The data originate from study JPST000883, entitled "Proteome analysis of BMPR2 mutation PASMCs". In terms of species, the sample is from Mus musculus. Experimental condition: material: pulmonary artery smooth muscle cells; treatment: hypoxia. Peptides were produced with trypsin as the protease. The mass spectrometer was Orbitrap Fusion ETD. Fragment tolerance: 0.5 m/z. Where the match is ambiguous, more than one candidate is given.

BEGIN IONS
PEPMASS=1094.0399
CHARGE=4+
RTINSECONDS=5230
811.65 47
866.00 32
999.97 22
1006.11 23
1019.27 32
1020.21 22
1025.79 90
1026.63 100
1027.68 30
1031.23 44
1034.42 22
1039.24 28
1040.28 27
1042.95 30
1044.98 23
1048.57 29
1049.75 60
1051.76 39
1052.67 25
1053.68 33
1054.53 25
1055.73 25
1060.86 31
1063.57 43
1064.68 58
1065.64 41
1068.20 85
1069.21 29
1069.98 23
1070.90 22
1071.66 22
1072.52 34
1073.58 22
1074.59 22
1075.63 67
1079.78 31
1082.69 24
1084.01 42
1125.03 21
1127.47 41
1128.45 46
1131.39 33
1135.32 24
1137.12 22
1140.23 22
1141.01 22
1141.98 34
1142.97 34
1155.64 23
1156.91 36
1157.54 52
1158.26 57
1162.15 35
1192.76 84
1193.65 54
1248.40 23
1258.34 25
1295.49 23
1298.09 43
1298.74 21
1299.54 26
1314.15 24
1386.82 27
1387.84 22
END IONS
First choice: LVLNKNPVNYFAEVEQMAFDPSNMPPGIEPSPDKMLQGR
Match confidence: strong
Backbone bonds with an ion: 9 of 38; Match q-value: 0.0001; Protein match: Catalase (Cat, P24270); Neutral mass: 4372.130 Da; Residues the ladder does not order: L1-Y10, F11-V14, P21-E29, P30-R39
Interpreted peaks:
- y22^2+, 1192.76
- y21^2+, 1157.54
- y10, 1128.45
- y20^2+, 1084.01
- b20^2+, 1162.15
- b15^2+, 866.00
- y25^2+, 1386.82
- y23^2+, 1258.34
- b10, 1155.64